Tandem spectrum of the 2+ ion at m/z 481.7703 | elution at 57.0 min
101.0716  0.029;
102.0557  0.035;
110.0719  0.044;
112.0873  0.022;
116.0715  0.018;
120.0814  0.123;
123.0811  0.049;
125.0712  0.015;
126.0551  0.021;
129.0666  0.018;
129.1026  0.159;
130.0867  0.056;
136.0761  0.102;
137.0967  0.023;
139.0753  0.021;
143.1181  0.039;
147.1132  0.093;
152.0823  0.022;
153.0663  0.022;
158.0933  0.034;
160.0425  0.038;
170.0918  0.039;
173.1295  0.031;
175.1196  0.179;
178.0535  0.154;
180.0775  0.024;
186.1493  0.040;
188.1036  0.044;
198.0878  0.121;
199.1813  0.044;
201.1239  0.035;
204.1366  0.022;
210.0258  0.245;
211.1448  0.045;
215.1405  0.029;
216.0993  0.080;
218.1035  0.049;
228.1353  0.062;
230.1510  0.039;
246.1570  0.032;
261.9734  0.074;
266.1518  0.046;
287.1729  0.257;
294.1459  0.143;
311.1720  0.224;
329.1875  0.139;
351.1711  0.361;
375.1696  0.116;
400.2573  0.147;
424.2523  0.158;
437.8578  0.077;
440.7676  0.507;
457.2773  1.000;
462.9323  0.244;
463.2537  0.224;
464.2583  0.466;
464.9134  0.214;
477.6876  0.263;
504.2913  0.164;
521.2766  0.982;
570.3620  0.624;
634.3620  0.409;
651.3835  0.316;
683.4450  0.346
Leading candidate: QSLLGIGM[+15.9949]K
Estimated confidence: almost certain
Could also be: none
Mods: oxidation on M8; Mass error: -0.6 ppm; Share of listed intensity explained: 65%; Species: Chlamydomonas reinhardtii; Residues the ladder does not order: Q1-S2
Peak annotations:
101.0716  0.029 = a1+;
102.0557  0.035 = ?;
110.0719  0.044 = ?;
112.0873  0.022 = ?;
116.0715  0.018 = ?;
120.0814  0.123 = ?;
123.0811  0.049 = ?;
125.0712  0.015 = ?;
126.0551  0.021 = ?;
129.0666  0.018 = ?;
129.1026  0.159 = y1-H2O+;
130.0867  0.056 = y1-NH3+;
136.0761  0.102 = ?;
137.0967  0.023 = ?;
139.0753  0.021 = ?;
143.1181  0.039 = ?;
147.1132  0.093 = y1+;
152.0823  0.022 = ?;
153.0663  0.022 = ?;
158.0933  0.034 = ?;
160.0425  0.038 = ?;
170.0918  0.039 = ?;
173.1295  0.031 = ?;
175.1196  0.179 = ?;
178.0535  0.154 = ?;
180.0775  0.024 = ?;
186.1493  0.040 = ?;
188.1036  0.044 = a2+;
198.0878  0.121 = b2-H2O+;
199.1813  0.044 = ?;
201.1239  0.035 = ?;
204.1366  0.022 = ?;
210.0258  0.245 = ?;
211.1448  0.045 = ?;
215.1405  0.029 = ?;
216.0993  0.080 = b2+;
218.1035  0.049 = ?;
228.1353  0.062 = GIG internal;
230.1510  0.039 = y2-CH4SO+;
246.1570  0.032 = ?;
261.9734  0.074 = ?;
266.1518  0.046 = ?;
287.1729  0.257 = y3-CH4SO+;
294.1459  0.143 = y2+;
311.1720  0.224 = b3-H2O+;
329.1875  0.139 = b3+;
351.1711  0.361 = y3+;
375.1696  0.116 = GIGM[+15.9949] internal;
400.2573  0.147 = y4-CH4SO+;
424.2523  0.158 = b4-H2O+;
437.8578  0.077 = ?;
440.7676  0.507 = ?;
457.2773  1.000 = y5-CH4SO+;
462.9323  0.244 = ?;
463.2537  0.224 = ?;
464.2583  0.466 = y4+;
464.9134  0.214 = ?;
477.6876  0.263 = ?;
504.2913  0.164 = ?;
521.2766  0.982 = y5+;
570.3620  0.624 = y6-CH4SO+;
634.3620  0.409 = y6+;
651.3835  0.316 = b7-H2O+;
683.4450  0.346 = y7-CH4SO+

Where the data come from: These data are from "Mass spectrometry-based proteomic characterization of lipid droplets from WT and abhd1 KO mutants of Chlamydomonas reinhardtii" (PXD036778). Sample species: Chlamydomonas reinhardtii. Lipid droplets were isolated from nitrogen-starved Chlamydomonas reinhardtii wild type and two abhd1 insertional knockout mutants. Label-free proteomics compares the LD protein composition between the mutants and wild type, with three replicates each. Experimental condition: material: isolated lipid droplets; treatment: nitrogen starvation; genotype: abhd1-1 knockout. The proteins were cleaved with trypsin. MS instrument: Q Exactive HF.